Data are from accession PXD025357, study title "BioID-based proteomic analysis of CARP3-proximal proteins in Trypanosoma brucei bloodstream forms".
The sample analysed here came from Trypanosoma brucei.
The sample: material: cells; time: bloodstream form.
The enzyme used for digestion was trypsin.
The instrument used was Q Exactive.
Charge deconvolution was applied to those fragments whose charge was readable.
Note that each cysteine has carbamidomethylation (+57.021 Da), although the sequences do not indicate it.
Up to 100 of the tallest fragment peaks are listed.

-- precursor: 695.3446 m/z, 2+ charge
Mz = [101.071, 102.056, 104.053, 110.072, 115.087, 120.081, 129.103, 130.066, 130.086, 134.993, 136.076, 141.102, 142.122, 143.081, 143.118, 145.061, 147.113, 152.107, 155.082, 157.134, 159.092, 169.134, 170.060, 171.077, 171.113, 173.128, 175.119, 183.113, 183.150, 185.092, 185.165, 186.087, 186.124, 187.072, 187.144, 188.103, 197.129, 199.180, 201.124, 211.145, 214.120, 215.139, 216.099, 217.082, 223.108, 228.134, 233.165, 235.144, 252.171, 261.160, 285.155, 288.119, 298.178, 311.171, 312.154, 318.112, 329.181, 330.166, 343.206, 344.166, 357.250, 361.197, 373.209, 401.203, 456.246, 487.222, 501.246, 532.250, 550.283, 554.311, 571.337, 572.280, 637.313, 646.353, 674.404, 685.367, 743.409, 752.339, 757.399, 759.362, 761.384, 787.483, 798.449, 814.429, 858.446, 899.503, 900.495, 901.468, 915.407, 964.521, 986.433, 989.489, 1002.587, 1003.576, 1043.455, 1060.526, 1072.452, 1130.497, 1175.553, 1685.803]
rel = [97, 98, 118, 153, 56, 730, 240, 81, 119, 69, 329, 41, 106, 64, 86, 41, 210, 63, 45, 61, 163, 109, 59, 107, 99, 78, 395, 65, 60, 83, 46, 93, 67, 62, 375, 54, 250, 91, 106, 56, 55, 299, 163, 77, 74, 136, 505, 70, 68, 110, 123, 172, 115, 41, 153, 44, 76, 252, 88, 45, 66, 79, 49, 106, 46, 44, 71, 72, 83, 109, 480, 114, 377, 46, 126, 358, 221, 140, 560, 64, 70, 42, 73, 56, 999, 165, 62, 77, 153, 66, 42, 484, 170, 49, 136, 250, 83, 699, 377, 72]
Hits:
#1 LTDAMTGEPLWR [0.99]
Chemical formula: C61H96N16O19S
Mass error: -0.9 ppm
Intensity explained: 38%
Cleavages seen: 8 of 11
Protein match: WWE domain-containing protein (Tb07.8P12.840, Q57TZ9)
Organism: Trypanosoma brucei
Neutral mass: 1388.675 Da
Fragment annotation:
ion	m/z
immonium E	102.06
immonium M	104.05
immonium W	159.09
y1+	175.12
a2+	187.14
b2-H2O+	197.13
b2+	215.14
internal TDA	288.12
b3-H2O+	312.15
internal DAM	318.11
b3+	330.17
y2+	361.20
a4+	373.21
b4+	401.20
y4-NH3+	554.31
y4+	571.34
y6+	757.40
y7+	858.45
y8+	989.49
y9+	1060.53
y10+	1175.55